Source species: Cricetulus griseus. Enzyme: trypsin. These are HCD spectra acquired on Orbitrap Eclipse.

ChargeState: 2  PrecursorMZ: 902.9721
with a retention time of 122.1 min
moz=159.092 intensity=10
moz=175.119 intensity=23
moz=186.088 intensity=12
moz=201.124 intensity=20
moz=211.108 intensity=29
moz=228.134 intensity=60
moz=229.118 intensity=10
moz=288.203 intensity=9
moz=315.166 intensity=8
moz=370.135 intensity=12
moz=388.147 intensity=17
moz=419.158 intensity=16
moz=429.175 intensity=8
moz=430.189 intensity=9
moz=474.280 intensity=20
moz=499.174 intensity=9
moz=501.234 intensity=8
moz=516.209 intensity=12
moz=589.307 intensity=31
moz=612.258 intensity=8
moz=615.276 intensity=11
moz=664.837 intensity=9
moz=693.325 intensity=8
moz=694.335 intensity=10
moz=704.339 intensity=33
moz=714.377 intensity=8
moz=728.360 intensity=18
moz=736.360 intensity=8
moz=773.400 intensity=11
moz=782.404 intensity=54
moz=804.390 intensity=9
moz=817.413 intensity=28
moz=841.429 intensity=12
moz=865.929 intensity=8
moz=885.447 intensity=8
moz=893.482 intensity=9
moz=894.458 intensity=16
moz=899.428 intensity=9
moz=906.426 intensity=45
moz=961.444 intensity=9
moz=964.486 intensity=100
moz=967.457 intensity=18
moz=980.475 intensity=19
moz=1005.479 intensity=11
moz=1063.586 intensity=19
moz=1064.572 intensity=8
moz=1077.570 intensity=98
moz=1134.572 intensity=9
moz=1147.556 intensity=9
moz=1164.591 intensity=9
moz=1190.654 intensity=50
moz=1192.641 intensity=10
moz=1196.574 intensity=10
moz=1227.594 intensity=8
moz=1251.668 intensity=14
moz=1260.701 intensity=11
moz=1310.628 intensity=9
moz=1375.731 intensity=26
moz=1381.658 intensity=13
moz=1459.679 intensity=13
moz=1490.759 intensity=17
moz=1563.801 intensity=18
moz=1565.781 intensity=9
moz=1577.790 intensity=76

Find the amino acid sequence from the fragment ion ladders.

The uncharged mass of the precursor at m/z 902.9721 (2+) is 1803.930 Da.

y series (read from the C-terminus; start 19.018, water plus a proton):
y1 175.119: +156.101 = R
y2 288.203: +113.084 = L/I
y3 474.280: +186.077 = W
y4 589.307: +115.027 = D
y5 704.339: +115.032 = D
y6 817.413: +113.074 = L/I
y7 964.486: +147.073 = F
y8 1077.570: +113.084 = L/I
y9 1190.654: +113.084 = L/I
y11 1375.731: +185.077 = a gap that may be A + N, or G + Q (this step gives no order)
y12 1490.759: +115.028 = D
y13 1577.790: +87.031 = S
From the final y ion to the whole peptide (MH+): 227.15 = a gap that may be A + R, or K + V, or L/I + N, or Q + V (this step gives no order)

b fragments, read from the N-terminus, starting with one proton (1.007):
b2 228.134: +227.127 = a gap that may be A + R, or L/I + N, or Q + V (this step gives no order)
b3 315.166: +87.032 = S
b4 430.189: +115.023 = D
b6 615.276: +185.087 = a gap that may be A + N, or G + Q (this step gives no order)
b7 728.360: +113.084 = L/I
b8 841.429: +113.069 = L/I

Combined: {227.127}SD{185.087}LLFLDDWLR. These steps give only the mass of each gap. L = Leu or Ile.

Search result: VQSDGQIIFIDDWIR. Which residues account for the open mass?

VQ weighs 227.127, for the gap of 227.127.
GQ weighs 185.080, for the gap of 185.087.
Total: 1803.916 Da calculated, 1803.930 Da from the precursor.

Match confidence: 0.90
Annotation: 175.12 is y1; 288.20 is y2; 474.28 is y3; 589.31 is y4; 704.34 is y5; 817.41 is y6; 964.49 is y7; 1077.57 is y8; 1190.65 is y9; 1375.73 is y11; 1490.76 is y12; 1577.79 is y13; 228.13 is b2; 315.17 is b3; 430.19 is b4; 615.28 is b6; 728.36 is b7; 841.43 is b8; 211.11 is b2-NH3; 894.46 is precursor-NH3^2; 186.09 is internal GQ; 201.12 is internal ID-CO; 229.12 is internal ID; 388.15 is internal QSDG; 159.09 is immonium W